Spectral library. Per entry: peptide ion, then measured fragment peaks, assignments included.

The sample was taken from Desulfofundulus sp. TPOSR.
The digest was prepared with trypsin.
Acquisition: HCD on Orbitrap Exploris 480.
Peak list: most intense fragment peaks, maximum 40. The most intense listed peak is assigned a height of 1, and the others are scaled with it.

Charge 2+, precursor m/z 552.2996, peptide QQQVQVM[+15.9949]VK
101.072 <0.41> a1 | 129.067 <0.20> | 129.103 <0.45> y1-H2O
146.094 <0.15> | 147.114 <0.27> y1 | 175.120 <0.12>
212.104 <0.12> | 222.088 <0.10> | 239.115 <0.17> b2-H2O
240.099 <0.54> b2-NH3 | 246.183 <0.19> y2 | 257.126 <0.21> b2
274.949 <0.10> | 311.174 <0.10> | 351.135 <0.20>
368.160 <0.60> b3-NH3 | 393.220 <0.32> y3 | 415.237 <0.12>
439.315 <0.13> | 467.229 <0.14> b4-NH3 | 492.287 <0.42> y4
503.285 <0.11> | 511.294 <0.86> | 520.298 <0.10> precursor-CH4SO++
524.403 <0.14> | 534.281 <0.12> | 539.330 <0.11>
542.816 <0.10> | 543.294 <1.00> precursor-H2O++ | 556.347 <0.20> y5-CH4SO
594.299 <0.14> b5-H2O | 603.325 <0.32> y5-NH3 | 620.348 <0.60> y5
655.414 <0.24> y6-CH4SO | 693.365 <0.10> b6-H2O | 719.412 <0.50> y6
783.472 <0.18> y7-CH4SO | 830.452 <0.20> y7-NH3 | 840.409 <0.17> b7-H2O
847.484 <0.31> y7
Probability: 0.99

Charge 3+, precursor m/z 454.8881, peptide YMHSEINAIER
102.055 <0.25> Imm-E | 104.054 <0.10> Imm-M | 110.072 <0.36> Imm-H
120.081 <0.26> | 129.103 <0.20> | 130.087 <0.13>
136.076 <0.58> Imm-Y | 157.134 <0.10> | 158.093 <0.11> y1-NH3
175.120 <0.56> y1 | 183.150 <0.12> | 228.135 <0.10> int(IN)
269.108 <0.12> int(MH) | 286.153 <0.11> y2-H2O | 287.135 <0.11> y2-NH3
298.166 <0.17> | 304.163 <1.00> y2 | 358.663 <0.11>
367.173 <0.22> | 395.267 <0.12> | 417.248 <0.82> y3
432.173 <0.25> b3 | 451.199 <0.12> | 472.268 <0.12>
488.285 <0.90> y4 | 498.269 <0.21> | 519.199 <0.12> b4
585.300 <0.32> y5-NH3 | 595.323 <0.24> | 601.317 <0.13>
602.328 <0.71> y5 | 613.293 <0.21> | 620.245 <0.12>
630.235 <0.35> b5-H2O | 633.336 <0.17> | 648.246 <0.51> b5
661.323 <0.20> | 662.313 <0.17> | 761.333 <0.25> b6
875.376 <0.11> b7
Probability: 0.99

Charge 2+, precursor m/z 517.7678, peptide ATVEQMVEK
100.076 <0.23> | 110.072 <0.10> | 120.081 <0.33>
127.087 <0.13> | 129.103 <0.68> y1-H2O | 130.087 <0.12> y1-NH3
136.076 <0.12> | 145.098 <0.46> a2 | 147.113 <0.27> y1
157.098 <0.21> | 173.093 <0.46> b2 | 173.129 <0.29> int(TV-CO)
201.125 <0.29> int(TV) | 229.120 <0.18> int(VE) | 254.151 <0.19> b3-H2O
258.147 <0.13> y2-H2O | 272.126 <0.21> | 275.209 <0.11>
276.159 <0.14> y2 | 357.177 <0.14> int(VEQ) | 375.224 <0.17> y3
388.290 <0.13> | 391.200 <0.10> | 417.264 <0.15>
439.755 <0.14> | 468.266 <0.24> | 488.220 <0.15> int(VEQM)
506.264 <0.19> y4 | 548.236 <0.10> | 616.407 <0.22>
617.293 <0.12> y5-NH3 | 631.778 <0.18> | 634.326 <0.32> y5
745.365 <0.19> y6-H2O | 763.356 <1.00> | 797.877 <0.12>
798.375 <0.13> | 862.437 <0.70> y7 | 878.501 <0.32>
935.523 <0.89>
Probability: 0.99

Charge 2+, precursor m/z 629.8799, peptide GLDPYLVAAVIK
120.081 <0.58> | 129.103 <0.81> y1-H2O | 136.077 <0.48> Imm-Y
143.118 <1.00> a2 | 157.134 <0.15> | 171.114 <0.82> b2
177.102 <0.80> | 199.182 <0.20> | 201.124 <0.20>
205.099 <0.29> | 233.129 <0.24> int(PY-CO) | 237.134 <0.15>
261.125 <0.30> int(PY) | 284.200 <0.15> int(LVA) | 286.140 <0.18> b3
374.211 <0.17> int(PYL) | 419.246 <0.22> | 487.309 <0.66> y9++
501.343 <0.40> y5 | 598.312 <0.16> | 600.407 <0.51> y6
615.358 <0.15> | 662.372 <0.18> | 662.864 <0.13>
687.376 <0.15> | 695.392 <0.22> | 710.355 <0.15>
713.496 <0.73> y7 | 718.394 <0.22> | 817.472 <0.19>
829.439 <0.22> b8 | 829.924 <0.21> | 842.449 <0.21>
875.433 <0.21> | 876.558 <0.38> y8 | 970.516 <0.25>
973.608 <0.39> y9 | 1033.544 <0.52> | 1088.638 <0.17> y10
1195.621 <0.67>
Probability: 0.99

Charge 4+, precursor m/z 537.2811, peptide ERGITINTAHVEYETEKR
102.055 <0.16> a1 | 110.072 <0.37> Imm-H | 129.103 <0.30>
136.076 <0.16> Imm-Y | 147.113 <0.14> | 175.120 <0.34> y1
187.109 <0.66> | 187.143 <0.19> | 215.103 <0.13>
267.156 <0.15> y4++ | 288.204 <0.15> | 303.215 <0.19> y2
430.736 <0.46> | 456.256 <0.21> b4 | 465.575 <0.28>
480.273 <0.17> | 520.256 <0.16> | 528.284 <0.17>
528.777 <0.23> | 532.775 <0.14> precursor-H2O++++ | 533.026 <0.25> precursor-NH3++++
533.289 <0.50> | 539.297 <0.22> b5-H2O | 547.292 <0.14> b10++
557.306 <0.68> b5 | 595.796 <0.52> y9++ | 617.364 <0.19>
661.349 <0.30> b12++ | 670.395 <0.23> b6 | 671.353 <0.15>
681.837 <0.18> y11++ | 697.858 <0.26> | 698.363 <0.27>
730.353 <0.21> y12-NH3++ | 738.862 <0.41> y12++ | 825.411 <0.17> y6
860.465 <1.00> | 954.458 <0.32> y7 | 1053.530 <0.23> y8
1054.514 <0.13>
Probability: 0.99

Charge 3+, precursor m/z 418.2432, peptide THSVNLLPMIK
110.072 <0.06> Imm-H | 129.103 <0.09> y1-H2O | 130.088 <0.05> y1-NH3
133.188 <0.04> | 136.076 <0.12> | 147.114 <0.10> y1
153.103 <0.06> | 201.108 <0.15> int(PM-CO) | 226.059 <0.04>
229.101 <0.37> int(PM) | 239.115 <0.12> b2 | 244.649 <0.14> y4++
260.197 <0.19> y2 | 282.157 <0.04> | 304.165 <0.11>
316.637 <0.05> | 326.147 <0.06> b3 | 337.189 <0.07>
342.186 <0.14> int(LPM) | 391.241 <0.11> y3 | 407.202 <0.07> b4-H2O
448.256 <0.05> | 488.292 <1.00> y4 | 488.377 <0.06>
521.245 <0.05> b5-H2O | 539.260 <0.53> b5 | 624.346 <0.06> a6
634.336 <0.17> b6-H2O | 635.322 <0.07> b6-NH3 | 652.343 <0.50> b6
Probability: 0.99